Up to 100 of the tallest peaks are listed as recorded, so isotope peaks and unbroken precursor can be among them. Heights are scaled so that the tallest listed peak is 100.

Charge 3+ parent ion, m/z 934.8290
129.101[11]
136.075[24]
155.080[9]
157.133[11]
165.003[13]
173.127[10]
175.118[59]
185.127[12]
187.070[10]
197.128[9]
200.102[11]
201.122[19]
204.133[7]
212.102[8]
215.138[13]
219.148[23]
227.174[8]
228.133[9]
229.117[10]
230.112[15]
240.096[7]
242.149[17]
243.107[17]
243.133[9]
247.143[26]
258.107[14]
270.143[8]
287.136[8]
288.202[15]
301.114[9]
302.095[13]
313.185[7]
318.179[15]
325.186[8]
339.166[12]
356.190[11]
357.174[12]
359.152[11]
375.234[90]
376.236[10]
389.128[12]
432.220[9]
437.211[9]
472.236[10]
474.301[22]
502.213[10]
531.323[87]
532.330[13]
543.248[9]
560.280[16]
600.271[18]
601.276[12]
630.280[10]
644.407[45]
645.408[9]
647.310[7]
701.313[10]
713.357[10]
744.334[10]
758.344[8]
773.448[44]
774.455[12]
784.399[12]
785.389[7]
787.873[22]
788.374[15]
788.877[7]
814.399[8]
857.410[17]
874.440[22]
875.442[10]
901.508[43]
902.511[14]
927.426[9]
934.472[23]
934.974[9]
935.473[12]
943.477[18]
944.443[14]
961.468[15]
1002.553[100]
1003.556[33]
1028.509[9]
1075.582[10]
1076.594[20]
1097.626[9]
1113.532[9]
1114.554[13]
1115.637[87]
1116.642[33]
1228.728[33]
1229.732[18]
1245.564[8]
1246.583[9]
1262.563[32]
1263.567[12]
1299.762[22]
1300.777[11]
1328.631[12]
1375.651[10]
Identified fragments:
175.12	y1 +R
288.20	y2 +L
375.23	y3 +S
474.30	y4 +V
531.32	y5 +G
644.41	y6 +I
773.45	y7 +E
901.51	y8 +Q
1002.55	y9 +T
1115.64	y10 +L
1228.73	y11 +I
1299.76	y12 +A
247.14	b2 +FV
318.18	b3 +A
432.22	b4 +N
560.28	b5 +Q
647.31	b6 +S
874.44	b8 +NL
961.47	b9 +S
1262.56	b12 +GED
1375.65	b13 +L
1097.63	y10-H2O
543.25	b5-NH3
630.28	b6-NH3
744.33	b7-NH3
857.41	b8-NH3
944.44	b9-NH3
219.15	a2
157.13	AI-CO internal
173.13	LS-CO internal
185.13	AI internal
187.07	GE internal
197.13	LT-H2O internal
200.10	QA internal
201.12	LS internal
212.10	TQ-H2O internal
215.14	LT internal
227.17	IL internal
228.13	NL internal
229.12	DL internal
230.11	TQ internal
240.10	QE-H2O internal
242.15	LQ internal
243.11	NQ internal
243.13	EI internal
258.11	QE internal
302.10	GED internal
313.19	LQA internal
357.17	DLQ internal
359.15	TQE internal
389.13	SGED internal
472.24	LTQE internal
376.24	y3+i
532.33	y5+i
645.41	y6+i
774.46	y7+i
875.44	b8+i
902.51	y8+i
1003.56	y9+i
1116.64	y10+i
1229.73	y11+i
1263.57	b12+i
Possible sequences:
- FVANQSNLSGEDLQAILTQEIGVSLR - 0.99
Modifications: none | Precursor error: +3.3 ppm | Intensity explained: 75% | Bond coverage: 21 of 25 | Neutral mass: 2801.465 Da | Residues the ladder does not order: F1-V2, N7-L8, G10-D12

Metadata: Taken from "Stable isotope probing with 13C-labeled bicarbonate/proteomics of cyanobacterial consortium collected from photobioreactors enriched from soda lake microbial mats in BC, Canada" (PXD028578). The sample was sourced from Phormidium sp. OSCR. Protease used: trypsin. The peptide ions were fragmented by HCD; the mass spectrometer was Q Exactive.